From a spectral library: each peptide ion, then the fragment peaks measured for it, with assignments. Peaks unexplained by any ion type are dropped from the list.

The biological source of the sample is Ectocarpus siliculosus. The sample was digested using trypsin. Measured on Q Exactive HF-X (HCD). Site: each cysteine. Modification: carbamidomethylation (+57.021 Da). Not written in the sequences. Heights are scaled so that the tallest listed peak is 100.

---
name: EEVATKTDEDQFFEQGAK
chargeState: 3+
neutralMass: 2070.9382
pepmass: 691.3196
x: [147.1128, 218.1504, 230.1492, 231.0965, 241.0827, 259.0921, 275.1716, 340.1493, 386.2058, 403.2296, 411.1851, 512.2365, 532.2738, 679.3411, 822.3767, 826.4084, 857.8958, 907.4301, 937.4410, 954.4607, 1100.4720, 1414.6176]
relInt: [31, 17, 22, 46, 29, 50, 26, 43, 18, 28, 17, 17, 45, 100, 24, 69, 30, 21, 22, 14, 15, 22]
ann: ["y1", "y2", "int(TK)", "a2", "b2-H2O", "b2", "y3", "b3-H2O", "y4-NH3", "y4", "b4-H2O", "b5-H2O", "y5", "y6", "y14²⁺", "y7", "y15²⁺", "y16²⁺", "y8-NH3", "y8", "b10-H2O", "y12"]
Estimated probability: 99%

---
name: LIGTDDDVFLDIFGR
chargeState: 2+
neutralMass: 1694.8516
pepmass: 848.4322
x: [120.0812, 159.0771, 175.1197, 199.1806, 227.1757, 232.1407, 379.2083, 492.2910, 607.3214, 720.4028, 839.4251, 839.9316, 867.4742, 966.5395, 1081.5577, 1196.5968, 1311.6276, 1412.6553, 1469.6935]
relInt: [37, 9, 19, 100, 24, 12, 20, 24, 21, 22, 7, 9, 53, 20, 16, 19, 23, 9, 82]
ann: ["imm(F)", "int(GT)", "y1", "a2", "b2", "y2", "y3", "y4", "y5", "y6", "precursor-H2O²⁺", "precursor-NH3²⁺", "y7", "y8", "y9", "y10", "y11", "y12", "y13"]
Estimated probability: 99%